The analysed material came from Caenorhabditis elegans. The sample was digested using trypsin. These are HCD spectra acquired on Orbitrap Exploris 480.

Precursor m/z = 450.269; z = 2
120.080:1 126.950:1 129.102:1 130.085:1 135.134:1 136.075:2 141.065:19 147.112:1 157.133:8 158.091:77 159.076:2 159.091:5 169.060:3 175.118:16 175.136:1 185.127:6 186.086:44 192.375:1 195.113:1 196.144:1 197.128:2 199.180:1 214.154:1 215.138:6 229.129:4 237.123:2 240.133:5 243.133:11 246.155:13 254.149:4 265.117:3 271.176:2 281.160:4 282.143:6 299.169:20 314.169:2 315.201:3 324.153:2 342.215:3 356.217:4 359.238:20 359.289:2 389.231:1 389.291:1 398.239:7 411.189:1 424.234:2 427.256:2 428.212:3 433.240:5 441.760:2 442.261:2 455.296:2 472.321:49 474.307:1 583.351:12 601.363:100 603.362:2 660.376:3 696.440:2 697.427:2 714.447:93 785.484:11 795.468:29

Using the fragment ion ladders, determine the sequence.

The uncharged mass of the precursor at m/z 450.269 (2+) is 898.523 Da.

For the y series, read from the C-terminus and start from water plus a proton (19.018):
y1 175.118: +156.100 = R
y2 246.155: +71.037 = A
y3 359.238: +113.083 = L/I
y4 472.321: +113.083 = L/I
y5 601.363: +129.042 = E
y6 714.447: +113.084 = L/I
y7 785.484: +71.037 = A
Step from the last y ion to MH+: 114.05 = N

Series: b; read from: N-terminus; start: a proton (1.007):
b2 186.086: +185.079 = maybe A + N, or G + Q; order not shown
b3 299.169: +113.083 = L/I
b4 428.212: +129.043 = E

The matched peptide is NALELIAR, calculated mass 898.524 Da. The steps do not tell L from I, so the letters chosen there are not shown by the ladders.

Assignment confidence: very high
Interpreted peaks:
mz,ion
601.363,y5
714.447,y6
158.091,a2
472.321,y4
186.086,b2
359.238,y3
299.169,b3
175.118,y1
246.155,y2
583.351,y5-H2O
243.133,int LE
785.484,y7
157.133,int AL-CO
215.138,int LE-CO
282.143,b3-NH3
185.127,int AL
229.129,y2-NH3
356.217,int LEL
281.160,b3-H2O
428.212,b4
169.060,b2-NH3
342.215,y3-NH3
271.176,a3
314.169,int ALE
427.256,int ALEL
696.440,y6-H2O
455.296,y4-NH3
411.189,b4-NH3